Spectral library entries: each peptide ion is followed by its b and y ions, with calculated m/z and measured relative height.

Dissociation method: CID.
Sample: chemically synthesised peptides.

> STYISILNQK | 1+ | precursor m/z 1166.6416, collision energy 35
352.150 40 b3+
389.214 420 y3+
465.234 90 b4+
502.298 929 y4+
552.266 80 b5+
615.382 290 y5+
665.350 170 b6+
702.414 999 y6+
778.435 160 b7+
815.499 340 y7+
892.477 110 b8+
978.562 350 y8+
1020.536 450 b9+

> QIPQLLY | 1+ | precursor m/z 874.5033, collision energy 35
339.203 130 b3+
467.261 50 b4+
580.345 400 b5+
633.361 919 y5+
693.429 999 b6+
746.445 30 y6+

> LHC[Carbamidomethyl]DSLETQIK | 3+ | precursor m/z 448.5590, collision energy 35
147.113 55 y1+
245.155 44 y4++
251.150 89 b2+
260.197 55 y2+
263.608 11 b4++
307.124 133 b5++
309.676 189 y5++
363.666 999 b6++
366.219 122 y6++
388.255 44 y3+
409.735 44 y7++
411.181 55 b3+
428.187 577 b7++
478.711 78 b8++
489.303 444 y4+
526.208 100 b4+
542.740 100 b9++
547.263 33 y9++
599.282 166 b10++
613.240 189 b5+
615.793 22 y10++
618.346 921 y5+
726.324 166 b6+
731.430 33 y6+

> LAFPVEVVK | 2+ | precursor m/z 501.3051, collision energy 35
185.128 130 b2+
287.184 170 y5++
332.197 200 b3+
335.710 30 y6++
409.245 999 y7++
474.292 20 y4+
573.361 20 y5+
670.413 709 y6+
817.482 539 y7+
855.497 20 b8+
888.519 40 y8+

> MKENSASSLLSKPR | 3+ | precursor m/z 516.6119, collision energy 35
175.119 10 y1+
244.153 40 y4++
260.143 100 b2+
272.172 110 y2+
300.695 80 y5++
357.237 40 y6++
389.185 70 b3+
400.267 150 y3+
418.184 10 b8++
444.269 60 y8++
474.726 20 b9++
479.788 70 y9++
487.299 490 y4+
503.228 20 b4+
523.304 30 y10++
531.268 10 b10++
580.325 210 y11++
590.260 30 b5+
600.383 300 y5+
638.832 20 b12++
644.846 999 y12++
661.297 40 b6+
708.894 450 y13++
713.467 50 y6+
748.329 20 b7+
800.499 40 y7+
835.361 60 b8+
887.531 40 y8+
948.445 80 b9+
1061.530 10 b10+

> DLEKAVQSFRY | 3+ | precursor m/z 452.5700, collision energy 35
229.118 260 b2+
286.645 40 y4++
328.684 30 b6++
338.182 20 y2+
350.674 70 y5++
358.161 30 b3+
392.714 190 b7++
400.208 30 y6++
435.727 40 y7++
485.251 70 y3+
486.256 30 b4+
499.775 110 y8++
557.293 50 b5+
564.296 999 y9++
572.283 400 y4+
587.814 30 b10++
656.361 100 b6+
700.341 40 y5+
784.420 20 b7+

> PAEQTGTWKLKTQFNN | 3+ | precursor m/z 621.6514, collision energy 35
247.104 70 y2+
298.140 90 b3+
376.190 30 y6++
394.172 80 y3+
426.198 100 b4+
432.732 30 y7++
496.780 40 y8++
500.248 50 b9++
522.231 90 y4+
527.246 80 b5+
556.790 150 b10++
584.267 270 b6+
589.819 110 y9++
640.343 30 y10++
668.854 80 y11++
671.362 140 b12++
685.315 70 b7+
719.378 80 y12++
735.391 170 b13++
751.373 160 y6+
783.407 240 y13++
808.925 280 b14++
847.928 999 y14++
864.457 270 y7+
865.947 450 b15++
871.394 90 b8+
883.447 689 y15++
992.552 30 y8+
999.489 40 b9+
1112.573 40 b10+

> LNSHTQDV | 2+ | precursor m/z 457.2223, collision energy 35
226.616 20 b4++
228.134 150 b2+
233.113 280 y2+
300.143 10 y5++
315.166 10 b3+
341.169 20 b6++
343.659 30 y6++
361.172 40 y3+
398.683 999 b7++
400.680 40 y7++
452.225 10 b4+
553.273 60 b5+
599.278 20 y5+
681.331 390 b6+
686.310 300 y6+
796.358 310 b7+
800.353 110 y7+

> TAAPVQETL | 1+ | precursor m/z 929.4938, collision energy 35
440.250 20 b5+
490.251 70 y4+
568.309 70 b6+
686.372 999 y6+
697.352 300 b7+
757.409 420 y7+
798.399 300 b8+